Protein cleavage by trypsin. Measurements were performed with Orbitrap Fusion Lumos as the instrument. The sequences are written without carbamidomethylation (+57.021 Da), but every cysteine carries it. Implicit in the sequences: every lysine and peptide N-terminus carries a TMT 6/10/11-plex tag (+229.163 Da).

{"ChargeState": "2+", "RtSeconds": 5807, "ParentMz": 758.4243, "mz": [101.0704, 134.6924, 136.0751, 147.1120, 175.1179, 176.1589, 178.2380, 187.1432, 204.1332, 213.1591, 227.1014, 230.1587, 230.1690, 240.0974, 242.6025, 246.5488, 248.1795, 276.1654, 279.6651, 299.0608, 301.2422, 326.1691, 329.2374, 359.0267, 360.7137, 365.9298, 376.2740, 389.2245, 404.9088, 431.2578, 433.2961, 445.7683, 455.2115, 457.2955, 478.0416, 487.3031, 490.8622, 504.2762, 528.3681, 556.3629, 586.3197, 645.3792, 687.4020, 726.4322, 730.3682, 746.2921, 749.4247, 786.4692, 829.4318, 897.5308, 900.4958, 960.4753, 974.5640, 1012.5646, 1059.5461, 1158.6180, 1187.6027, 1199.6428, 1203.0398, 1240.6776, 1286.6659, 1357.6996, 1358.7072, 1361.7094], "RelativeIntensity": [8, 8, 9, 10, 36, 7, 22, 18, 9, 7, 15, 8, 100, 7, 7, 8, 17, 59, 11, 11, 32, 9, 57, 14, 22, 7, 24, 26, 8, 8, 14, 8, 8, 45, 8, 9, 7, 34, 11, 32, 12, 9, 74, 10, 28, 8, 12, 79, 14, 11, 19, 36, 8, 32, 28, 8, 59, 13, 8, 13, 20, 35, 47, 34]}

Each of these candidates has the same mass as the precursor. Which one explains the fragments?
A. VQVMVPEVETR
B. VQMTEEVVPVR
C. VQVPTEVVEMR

A = VQVMVPEVETR. Matched b and y ions per candidate: 15 for A, 5 for B and 7 for C.

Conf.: 99%
Explained peaks: 101.0704 (imm Q), 175.1179 (y1+), 227.1014 (PE internal), 230.1690 (whole tag), 276.1654 (y2+), 301.2422 (a1+), 326.1691 (VPE internal), 329.2374 (b1+), 455.2115 (PEVE internal), 457.2955 (b2+), 504.2762 (y4+), 528.3681 (a3+), 556.3629 (b3+), 687.4020 (b4+), 730.3682 (y6+), 786.4692 (b5+), 829.4318 (y7+), 960.4753 (y8+), 1012.5646 (b7+), 1059.5461 (y9+), 1187.6027 (y10+), 1240.6776 (b9+)